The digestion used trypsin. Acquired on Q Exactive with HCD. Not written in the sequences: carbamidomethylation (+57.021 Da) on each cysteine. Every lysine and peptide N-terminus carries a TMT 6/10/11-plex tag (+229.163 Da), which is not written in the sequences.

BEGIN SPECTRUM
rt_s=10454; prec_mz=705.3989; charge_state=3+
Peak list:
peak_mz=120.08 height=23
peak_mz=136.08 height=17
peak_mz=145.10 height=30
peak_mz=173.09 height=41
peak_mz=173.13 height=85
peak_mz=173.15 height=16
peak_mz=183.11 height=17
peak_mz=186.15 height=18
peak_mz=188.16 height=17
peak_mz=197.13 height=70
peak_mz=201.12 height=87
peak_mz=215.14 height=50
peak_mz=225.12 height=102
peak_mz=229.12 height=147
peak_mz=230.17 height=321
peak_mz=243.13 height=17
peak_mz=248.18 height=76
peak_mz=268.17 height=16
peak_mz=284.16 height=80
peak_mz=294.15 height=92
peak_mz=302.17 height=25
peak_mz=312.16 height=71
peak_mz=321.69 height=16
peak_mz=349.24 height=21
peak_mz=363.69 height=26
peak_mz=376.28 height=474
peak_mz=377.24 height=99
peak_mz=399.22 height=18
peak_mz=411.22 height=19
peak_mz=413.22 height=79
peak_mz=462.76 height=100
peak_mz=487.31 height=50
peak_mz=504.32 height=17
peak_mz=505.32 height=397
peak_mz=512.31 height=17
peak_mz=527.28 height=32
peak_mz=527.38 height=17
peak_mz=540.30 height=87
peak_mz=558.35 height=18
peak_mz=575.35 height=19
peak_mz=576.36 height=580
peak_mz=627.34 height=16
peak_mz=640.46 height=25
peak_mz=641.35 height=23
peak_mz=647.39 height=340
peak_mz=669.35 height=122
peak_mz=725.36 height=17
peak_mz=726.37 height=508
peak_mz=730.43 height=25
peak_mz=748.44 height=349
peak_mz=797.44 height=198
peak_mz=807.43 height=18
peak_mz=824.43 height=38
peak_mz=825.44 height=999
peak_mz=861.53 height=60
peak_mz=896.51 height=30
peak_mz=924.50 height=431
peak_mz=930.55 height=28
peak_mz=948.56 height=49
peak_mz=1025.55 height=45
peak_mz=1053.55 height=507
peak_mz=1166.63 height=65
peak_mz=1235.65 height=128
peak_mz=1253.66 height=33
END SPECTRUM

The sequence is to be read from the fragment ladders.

The precursor m/z of 705.3989 at charge 3+ translates to a neutral mass of 2113.175 Da.

The y series goes from the C-terminus, and its starting value is water plus a proton (19.018):
y1 376.28: +357.26 = K(+229.16)
y2 505.32: +129.04 = E
y3 576.36: +71.04 = A
y4 647.39: +71.03 = A
y5 748.44: +101.05 = T
y6 861.53: +113.09 = L/I
y7 948.56: +87.03 = S
Interval from the last y ion to the full peptide (MH+): 1165.62 = a stretch of undetermined residues

b series, read from the N-terminus, starting from a proton (1.007):
b1 377.24: +376.23 = F with the terminal +229.16
b2 540.30: +163.06 = Y
b3 669.35: +129.05 = E
b4 726.37: +57.02 = G
b5 825.44: +99.07 = V
b6 924.50: +99.06 = V
b7 1053.55: +129.05 = E
b8 1166.63: +113.08 = L/I
b9 1253.66: +87.03 = S

The spectrum is assigned to FYEGVVELSLTAAEK, calculated mass 2113.171 Da. The mass differences alone cannot distinguish L from I.

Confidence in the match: secure
Ion assignments: 120.08 [imm. F] | 136.08 [imm. Y] | 145.10 [internal-TA-CO] | 173.09 [internal-TA] | 173.13 [internal-LS-CO] | 183.11 [internal-LS-H2O] | 197.13 [internal-LT-H2O] | 201.12 [internal-LS] | 215.14 [internal-LT] | 225.12 [internal-EL-H2O] | 229.12 [internal-VE] | 230.17 [cleaved tag] | 243.13 [internal-EL] | 284.16 [internal-SLT-H2O] | 302.17 [internal-SLT] | 349.24 [a1+] | 376.28 [y1+] | 377.24 [b1+] | 487.31 [y2-H2O+] | 505.32 [y2+] | 512.31 [a2+] | 540.30 [b2+] | 558.35 [y3-H2O+] | 576.36 [y3+] | 641.35 [a3+] | 647.39 [y4+] | 669.35 [b3+] | 726.37 [b4+] | 730.43 [y5-H2O+] | 748.44 [y5+] | 797.44 [a5+] | 807.43 [b5-H2O+] | 825.44 [b5+] | 861.53 [y6+] | 896.51 [a6+] | 924.50 [b6+] | 930.55 [y7-H2O+] | 948.56 [y7+] | 1025.55 [a7+] | 1053.55 [b7+] | 1166.63 [b8+] | 1235.65 [b9-H2O+] | 1253.66 [b9+]